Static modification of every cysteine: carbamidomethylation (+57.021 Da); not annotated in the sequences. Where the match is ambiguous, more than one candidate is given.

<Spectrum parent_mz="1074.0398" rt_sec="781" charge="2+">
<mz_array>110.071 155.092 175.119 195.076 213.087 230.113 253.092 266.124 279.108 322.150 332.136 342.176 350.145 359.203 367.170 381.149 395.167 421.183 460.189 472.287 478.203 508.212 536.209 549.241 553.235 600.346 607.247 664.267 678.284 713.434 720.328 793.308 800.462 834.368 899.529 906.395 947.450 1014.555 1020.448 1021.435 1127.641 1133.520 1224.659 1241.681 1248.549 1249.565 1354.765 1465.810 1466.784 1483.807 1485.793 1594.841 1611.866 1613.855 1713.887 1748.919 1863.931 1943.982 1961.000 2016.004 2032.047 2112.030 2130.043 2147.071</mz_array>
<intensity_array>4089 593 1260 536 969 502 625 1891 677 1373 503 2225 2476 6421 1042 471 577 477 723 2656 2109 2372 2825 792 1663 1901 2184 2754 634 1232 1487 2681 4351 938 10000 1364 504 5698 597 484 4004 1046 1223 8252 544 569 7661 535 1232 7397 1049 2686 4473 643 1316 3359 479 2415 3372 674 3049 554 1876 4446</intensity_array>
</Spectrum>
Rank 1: DAPDHQELNLDVSLQLPSR - high
Chemical formula: C91H147N27O33
Precursor mass error: -0.2 ppm
Order not shown by the fragments: P3-D4, P17-S18
Ion assignments: 110.071: immonium H, 175.119: y1, 213.087: int. PD, 253.092: int. DH, 266.124: int. HQ, 342.176: y3-17, 350.145: int. PDH, 359.203: y3, 381.149: int. DHQ, 395.167: int. HQE, 421.183: int. APDH, 472.287: y4, 478.203: int. PDHQ, 508.212: a5, 536.209: b5, 600.346: y5, 607.247: int. PDHQE, 664.267: b6, 713.434: y6, 720.328: int. PDHQEL, 793.308: b7, 800.462: y7, 899.529: y8, 906.395: b8, 1014.555: y9, 1127.641: y10, 1133.520: b10, 1224.659: y11-17, 1241.681: y11, 1248.549: b11, 1354.765: y12, 1465.810: y13-18, 1466.784: y13-17, 1483.807: y13, 1594.841: y14-17, 1611.866: y14, 1748.919: y15, 1943.982: y17-17, 1961.000: y17, 2032.047: y18, 2147.071: precursor

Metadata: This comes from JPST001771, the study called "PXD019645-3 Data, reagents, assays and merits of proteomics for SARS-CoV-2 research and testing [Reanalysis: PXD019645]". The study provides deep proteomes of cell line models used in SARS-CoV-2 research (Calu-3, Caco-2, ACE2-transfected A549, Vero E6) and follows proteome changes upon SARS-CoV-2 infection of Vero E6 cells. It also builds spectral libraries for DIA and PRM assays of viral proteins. Experimental condition: material: cells. The protease used was trypsin. Instrument = Orbitrap Fusion Lumos.